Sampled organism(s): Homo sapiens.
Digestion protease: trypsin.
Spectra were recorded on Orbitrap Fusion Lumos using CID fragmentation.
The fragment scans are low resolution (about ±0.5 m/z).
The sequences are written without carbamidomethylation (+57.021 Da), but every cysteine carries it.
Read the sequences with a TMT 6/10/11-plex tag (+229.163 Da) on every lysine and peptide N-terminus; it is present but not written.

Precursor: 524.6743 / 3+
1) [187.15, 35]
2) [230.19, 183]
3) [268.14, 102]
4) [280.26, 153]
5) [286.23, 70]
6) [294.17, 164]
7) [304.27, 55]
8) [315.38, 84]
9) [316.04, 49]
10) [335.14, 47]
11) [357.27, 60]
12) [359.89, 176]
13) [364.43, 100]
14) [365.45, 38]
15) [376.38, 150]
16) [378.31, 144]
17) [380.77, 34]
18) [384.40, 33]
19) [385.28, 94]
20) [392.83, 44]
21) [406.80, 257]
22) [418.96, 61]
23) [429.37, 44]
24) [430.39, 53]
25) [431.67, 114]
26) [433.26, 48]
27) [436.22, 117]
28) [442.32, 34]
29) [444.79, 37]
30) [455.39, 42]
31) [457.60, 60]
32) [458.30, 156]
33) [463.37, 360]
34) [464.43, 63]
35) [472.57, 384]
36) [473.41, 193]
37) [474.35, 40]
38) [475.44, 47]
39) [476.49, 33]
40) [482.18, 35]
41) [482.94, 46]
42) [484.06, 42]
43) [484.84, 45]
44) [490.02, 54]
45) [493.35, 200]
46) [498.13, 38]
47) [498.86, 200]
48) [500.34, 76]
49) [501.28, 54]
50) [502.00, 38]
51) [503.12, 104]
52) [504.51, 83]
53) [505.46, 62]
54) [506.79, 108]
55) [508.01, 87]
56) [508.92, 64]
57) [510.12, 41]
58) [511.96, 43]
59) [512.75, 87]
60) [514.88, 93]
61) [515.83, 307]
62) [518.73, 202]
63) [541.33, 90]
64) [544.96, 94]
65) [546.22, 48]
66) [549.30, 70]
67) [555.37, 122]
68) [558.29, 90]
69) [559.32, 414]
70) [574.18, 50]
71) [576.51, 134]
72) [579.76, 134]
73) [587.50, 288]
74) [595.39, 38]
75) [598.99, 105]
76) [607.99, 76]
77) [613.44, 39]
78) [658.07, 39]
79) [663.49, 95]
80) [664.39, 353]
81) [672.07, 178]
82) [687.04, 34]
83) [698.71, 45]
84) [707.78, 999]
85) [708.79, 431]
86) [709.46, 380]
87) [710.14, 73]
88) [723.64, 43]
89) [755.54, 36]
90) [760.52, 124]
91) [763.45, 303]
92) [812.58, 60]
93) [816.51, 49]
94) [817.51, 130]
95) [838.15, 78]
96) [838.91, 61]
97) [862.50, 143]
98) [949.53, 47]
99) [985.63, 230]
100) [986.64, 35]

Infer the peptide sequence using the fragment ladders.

Precursor record: m/z 524.6743 | charge 3+ | neutral mass 1571.001 Da.

The y series is read from the C-terminus and starts from water plus a proton (19.018):
y1 376.38: +357.36 = K(+229.16)
y2 463.37: +86.99 = S
y3 576.51: +113.14 = L/I
y4 663.49: +86.98 = S
y5 760.52: +97.03 = P
y6 817.51: +56.99 = G
y8 985.63: +168.12 = tentatively A + P, order unknown
Delta mass, final y ion to intact peptide (MH+): 586.38 = K(+229.16) with the terminal +229.16

b ions read from the N-terminal end; the starting point is a proton (1.007):
b1 587.50: +586.49 = K(+229.16) with the terminal +229.16
b3 755.54: +168.04 = tentatively A + P, order unknown
b4 812.58: +57.04 = G

That gives K{168.04}GPSLSK; these steps do not settle the rest. Read L as L or I.

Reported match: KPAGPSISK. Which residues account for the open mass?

The gap of 168.04 is PA, calculated 168.090.
Calculated mass 1571.002 Da; observed 1571.001 Da.

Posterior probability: 0.99
Ions assigned:
- 376.38: y1
- 463.37: y2
- 576.51: y3
- 663.49: y4
- 760.52: y5
- 380.77: y5²⁺
- 817.51: y6
- 444.79: y7²⁺
- 985.63: y8
- 493.35: y8²⁺
- 587.50: b1
- 294.17: b1²⁺
- 755.54: b3
- 378.31: b3²⁺
- 812.58: b4
- 406.80: b4²⁺
- 455.39: b5²⁺
- 498.86: b6²⁺
- 555.37: b7²⁺
- 598.99: b8²⁺
- 559.32: a1 or y3-NH3
- 518.73: precursor-H2O³⁺
- 464.43: y2+i
- 986.64: y8+i